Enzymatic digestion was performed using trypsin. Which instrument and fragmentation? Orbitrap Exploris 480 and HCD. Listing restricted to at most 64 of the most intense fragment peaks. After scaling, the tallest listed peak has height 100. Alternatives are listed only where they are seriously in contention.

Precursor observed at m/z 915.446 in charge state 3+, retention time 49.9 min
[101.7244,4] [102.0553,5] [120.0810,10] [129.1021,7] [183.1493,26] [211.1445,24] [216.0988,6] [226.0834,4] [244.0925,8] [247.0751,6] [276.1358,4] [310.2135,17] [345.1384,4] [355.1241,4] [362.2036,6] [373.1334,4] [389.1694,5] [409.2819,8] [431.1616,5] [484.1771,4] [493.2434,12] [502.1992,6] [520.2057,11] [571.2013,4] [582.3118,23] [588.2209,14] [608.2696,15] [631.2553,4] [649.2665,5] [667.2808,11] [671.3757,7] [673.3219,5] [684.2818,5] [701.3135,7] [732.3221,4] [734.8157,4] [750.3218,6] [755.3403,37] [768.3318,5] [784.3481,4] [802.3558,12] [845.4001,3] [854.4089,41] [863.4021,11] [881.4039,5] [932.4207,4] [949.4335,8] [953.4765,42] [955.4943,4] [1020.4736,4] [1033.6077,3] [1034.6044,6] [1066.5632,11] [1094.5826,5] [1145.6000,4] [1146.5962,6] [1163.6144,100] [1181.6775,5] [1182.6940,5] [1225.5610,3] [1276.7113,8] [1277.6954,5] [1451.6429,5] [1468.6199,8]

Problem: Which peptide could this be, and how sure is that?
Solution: MDTTAFTLSQENELPIVVFDMNTK
Assignment confidence: near certain, 99%

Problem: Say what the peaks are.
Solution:
- imm. E, 102.0553
- imm. F, 120.0810
- y1-H2O, 129.1021
- internal LP-CO, 183.1493
- internal LP, 211.1445
- internal SQ, 216.0988
- internal EN-H2O, 226.0834
- internal EN, 244.0925
- b2, 247.0751
- internal PIV, 310.2135
- internal SQE, 345.1384
- internal ENE-H2O, 355.1241
- y3, 362.2036
- internal ENE, 373.1334
- internal DTTA, 389.1694
- internal PIVV, 409.2819
- b4-H2O, 431.1616
- y4, 493.2434
- b5-H2O, 502.1992
- b5, 520.2057
- y10²⁺, 582.3118
- y5, 608.2696
- b6-H2O, 649.2665
- b6, 667.2808
- internal PIVVFD, 671.3757
- b7-H2O, 750.3218
- y6, 755.3403
- b7, 768.3318
- y7, 854.4089
- b8-H2O, 863.4021
- b8, 881.4039
- y8, 953.4765
- y9, 1066.5632
- y10-H2O, 1145.6000
- y10-NH3, 1146.5962
- y10, 1163.6144
- y11, 1276.7113
- b13, 1468.6199